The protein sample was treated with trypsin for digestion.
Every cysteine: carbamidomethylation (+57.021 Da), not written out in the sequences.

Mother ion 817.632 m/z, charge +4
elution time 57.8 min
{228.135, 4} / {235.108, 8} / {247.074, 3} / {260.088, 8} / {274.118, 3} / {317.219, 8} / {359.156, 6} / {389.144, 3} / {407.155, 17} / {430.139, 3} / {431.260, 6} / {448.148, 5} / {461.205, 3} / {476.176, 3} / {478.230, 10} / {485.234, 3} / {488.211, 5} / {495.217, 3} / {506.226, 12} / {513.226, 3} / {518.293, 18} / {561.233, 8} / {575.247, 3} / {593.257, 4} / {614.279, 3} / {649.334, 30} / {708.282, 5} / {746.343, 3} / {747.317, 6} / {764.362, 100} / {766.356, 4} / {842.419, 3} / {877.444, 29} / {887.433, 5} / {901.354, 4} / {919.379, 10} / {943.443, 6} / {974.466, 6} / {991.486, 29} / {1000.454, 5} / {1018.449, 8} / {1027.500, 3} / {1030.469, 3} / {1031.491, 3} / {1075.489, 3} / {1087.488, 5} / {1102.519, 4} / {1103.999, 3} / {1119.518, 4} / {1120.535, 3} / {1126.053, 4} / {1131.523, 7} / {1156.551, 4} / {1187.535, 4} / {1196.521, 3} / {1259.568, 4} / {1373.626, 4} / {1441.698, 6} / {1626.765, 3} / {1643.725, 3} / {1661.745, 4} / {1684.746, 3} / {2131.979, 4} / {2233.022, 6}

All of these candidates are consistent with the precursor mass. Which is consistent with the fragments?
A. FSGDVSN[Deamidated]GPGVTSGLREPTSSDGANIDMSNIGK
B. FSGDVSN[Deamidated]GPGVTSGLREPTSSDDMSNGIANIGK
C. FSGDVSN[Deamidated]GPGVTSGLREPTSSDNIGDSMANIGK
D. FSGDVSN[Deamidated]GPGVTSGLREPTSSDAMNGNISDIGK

A: FSGDVSN[Deamidated]GPGVTSGLREPTSSDGANIDMSNIGK. Matched b and y ion counts: 15 for A, 12 for B, 12 for C and 11 for D.

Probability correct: 98%
Explained peaks: 317.219 -> y3, 431.260 -> y4, 518.293 -> y5, 649.334 -> y6, 764.362 -> y7, 877.444 -> y8, 991.486 -> y9, 1031.491 -> y20 2+, 235.108 -> b2, 407.155 -> b4, 506.226 -> b5, 593.257 -> b6, 708.282 -> b7, 919.379 -> b10, 1018.449 -> b11, 746.343 -> y7-H2O, 974.466 -> y9-NH3, 1102.519 -> y11-NH3, 2233.022 -> y22-NH3, 274.118 -> b3-H2O, 389.144 -> b4-H2O, 488.211 -> b5-H2O, 575.247 -> b6-H2O, 1187.535 -> b25-NH3 2+, 478.230 -> a5, 228.135 -> int(NI), 247.074 -> int(DM), 260.088 -> int(SGD), 359.156 -> int(SGDV), 448.148 -> int(DMSN)